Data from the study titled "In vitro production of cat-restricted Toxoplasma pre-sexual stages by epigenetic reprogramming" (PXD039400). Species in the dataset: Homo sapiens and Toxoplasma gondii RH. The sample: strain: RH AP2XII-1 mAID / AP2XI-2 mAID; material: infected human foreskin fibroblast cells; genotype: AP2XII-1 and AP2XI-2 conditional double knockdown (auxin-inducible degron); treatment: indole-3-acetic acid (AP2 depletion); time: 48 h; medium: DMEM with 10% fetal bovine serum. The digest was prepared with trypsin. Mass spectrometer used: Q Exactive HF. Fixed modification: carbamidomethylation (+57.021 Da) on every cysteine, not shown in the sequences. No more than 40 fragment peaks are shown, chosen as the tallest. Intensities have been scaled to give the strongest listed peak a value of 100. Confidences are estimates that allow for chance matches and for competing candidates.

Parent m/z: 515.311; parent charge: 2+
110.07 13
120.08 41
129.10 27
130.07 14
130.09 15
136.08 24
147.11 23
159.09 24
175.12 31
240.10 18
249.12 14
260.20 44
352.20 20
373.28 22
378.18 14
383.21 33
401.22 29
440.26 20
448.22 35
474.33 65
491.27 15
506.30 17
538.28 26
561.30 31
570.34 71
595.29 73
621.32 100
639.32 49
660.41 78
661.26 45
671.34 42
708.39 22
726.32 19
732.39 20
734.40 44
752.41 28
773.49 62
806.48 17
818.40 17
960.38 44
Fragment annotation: 147.11 y1, 260.20 y2, 373.28 y3, 474.33 y4, 660.41 y5, 773.49 y6, 129.10 y1-H2O, 130.09 y1-NH3, 240.10 b2-NH3, 352.20 b3-H2O, 538.28 b4-H2O, 639.32 b5-H2O, 752.41 b6-H2O, 506.30 parent-H2O^2+, 383.21 internal LWT-H2O, 401.22 internal LWT, 159.09 Imm-W
Interpretation: QQLWTILK
ID confidence: 0.99
Modified residues: none; Molecular formula: C49H80N12O12; Explained intensity: 43%; Bond coverage: 6 of 7